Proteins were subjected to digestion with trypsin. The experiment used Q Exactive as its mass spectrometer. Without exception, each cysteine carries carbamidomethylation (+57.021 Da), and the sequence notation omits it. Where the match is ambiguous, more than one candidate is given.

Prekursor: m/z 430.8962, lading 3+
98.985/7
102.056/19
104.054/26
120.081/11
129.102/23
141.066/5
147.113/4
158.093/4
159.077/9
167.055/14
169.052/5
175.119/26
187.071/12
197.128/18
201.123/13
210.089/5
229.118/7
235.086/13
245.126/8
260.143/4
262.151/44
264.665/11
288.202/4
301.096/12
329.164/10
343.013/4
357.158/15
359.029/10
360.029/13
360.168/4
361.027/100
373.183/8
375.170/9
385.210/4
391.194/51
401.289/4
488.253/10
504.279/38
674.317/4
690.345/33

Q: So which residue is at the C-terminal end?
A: R (arginine).

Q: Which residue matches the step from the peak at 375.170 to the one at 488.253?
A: Observed difference: 113.083. Matching residue: leucine or isoleucine (L/I). Residue mass: 113.084.

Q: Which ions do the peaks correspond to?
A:
y1 175.119
y2 262.151
y3 391.194
y4 504.279
y6 690.345
b2 260.143
b3 375.170
b4 488.253
y1-NH3 158.093
y2-NH3 245.126
y3-H2O 373.183
b3-H2O 357.158
int. GE-CO 159.077
int. GE 187.071
int. DI-CO 201.123
int. DI 229.118
imm E 102.056
imm M 104.054

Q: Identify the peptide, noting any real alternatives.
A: MKDILGELESR (confident, 99%)